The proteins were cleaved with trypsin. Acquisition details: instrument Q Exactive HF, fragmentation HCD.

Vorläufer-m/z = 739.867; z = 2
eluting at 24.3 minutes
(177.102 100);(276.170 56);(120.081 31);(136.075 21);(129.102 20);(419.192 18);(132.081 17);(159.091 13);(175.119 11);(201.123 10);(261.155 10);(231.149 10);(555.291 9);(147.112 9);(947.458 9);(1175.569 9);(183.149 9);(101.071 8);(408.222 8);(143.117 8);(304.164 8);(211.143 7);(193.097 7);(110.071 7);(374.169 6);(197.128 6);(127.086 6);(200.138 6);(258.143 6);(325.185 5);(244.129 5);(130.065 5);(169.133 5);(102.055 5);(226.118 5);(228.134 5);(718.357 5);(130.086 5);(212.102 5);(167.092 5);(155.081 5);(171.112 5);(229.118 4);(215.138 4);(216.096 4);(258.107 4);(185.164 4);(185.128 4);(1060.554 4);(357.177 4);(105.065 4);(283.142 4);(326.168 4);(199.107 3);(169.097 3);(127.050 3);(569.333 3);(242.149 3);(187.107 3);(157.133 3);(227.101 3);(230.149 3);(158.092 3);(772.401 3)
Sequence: (+57.02)-FVDLGATYFFNK
Reliability: moderate
Fragment ions: F immonium (120.081), y1-H2O (129.102), y1-NH3 (130.086), Y immonium (136.075), internal LG-CO (143.117), y1 (147.112), internal LG (171.112), a1 (177.102), internal DL-CO (201.123), internal DL (229.118), internal LGA (242.149), y2-NH3 (244.129), y2 (261.155), a2 (276.170), b2 (304.164), internal DLGA (357.177), y3 (408.222), b3 (419.192), y4 (555.291), y5 (718.357), y8 (947.458), y10 (1175.569)